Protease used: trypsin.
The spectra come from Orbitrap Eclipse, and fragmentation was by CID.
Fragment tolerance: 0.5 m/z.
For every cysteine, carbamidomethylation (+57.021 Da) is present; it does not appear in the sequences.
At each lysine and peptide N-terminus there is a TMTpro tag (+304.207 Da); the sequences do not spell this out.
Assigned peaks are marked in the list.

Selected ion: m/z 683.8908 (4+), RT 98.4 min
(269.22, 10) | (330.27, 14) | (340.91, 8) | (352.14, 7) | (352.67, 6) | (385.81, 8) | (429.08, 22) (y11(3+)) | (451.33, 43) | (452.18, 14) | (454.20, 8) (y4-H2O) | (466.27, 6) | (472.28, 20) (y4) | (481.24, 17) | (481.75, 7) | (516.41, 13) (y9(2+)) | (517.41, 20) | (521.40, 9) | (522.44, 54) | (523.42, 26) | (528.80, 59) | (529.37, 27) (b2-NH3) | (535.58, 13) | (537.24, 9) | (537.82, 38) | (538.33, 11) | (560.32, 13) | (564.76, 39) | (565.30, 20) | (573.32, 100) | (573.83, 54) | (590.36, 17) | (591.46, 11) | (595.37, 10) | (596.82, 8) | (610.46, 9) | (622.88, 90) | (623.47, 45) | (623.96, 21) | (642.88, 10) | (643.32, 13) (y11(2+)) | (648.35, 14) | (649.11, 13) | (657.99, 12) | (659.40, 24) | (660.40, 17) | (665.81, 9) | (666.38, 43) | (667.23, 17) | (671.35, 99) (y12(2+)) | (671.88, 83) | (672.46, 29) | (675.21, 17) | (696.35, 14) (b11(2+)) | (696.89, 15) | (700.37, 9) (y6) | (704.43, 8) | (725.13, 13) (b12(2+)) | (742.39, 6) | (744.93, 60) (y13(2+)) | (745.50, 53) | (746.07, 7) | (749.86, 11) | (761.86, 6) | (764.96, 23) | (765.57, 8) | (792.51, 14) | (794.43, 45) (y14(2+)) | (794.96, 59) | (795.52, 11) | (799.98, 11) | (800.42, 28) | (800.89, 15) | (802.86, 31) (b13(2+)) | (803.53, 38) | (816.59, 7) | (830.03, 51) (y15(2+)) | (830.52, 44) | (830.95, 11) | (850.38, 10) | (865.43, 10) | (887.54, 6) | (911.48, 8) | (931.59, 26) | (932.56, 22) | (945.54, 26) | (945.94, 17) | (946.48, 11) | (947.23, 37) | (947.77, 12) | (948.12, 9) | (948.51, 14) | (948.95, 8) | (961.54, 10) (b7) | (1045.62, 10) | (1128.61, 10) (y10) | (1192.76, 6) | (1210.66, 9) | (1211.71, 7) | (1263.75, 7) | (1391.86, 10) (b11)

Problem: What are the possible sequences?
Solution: LQAAGDTLAVFGRPPSFEVLAIR, 99%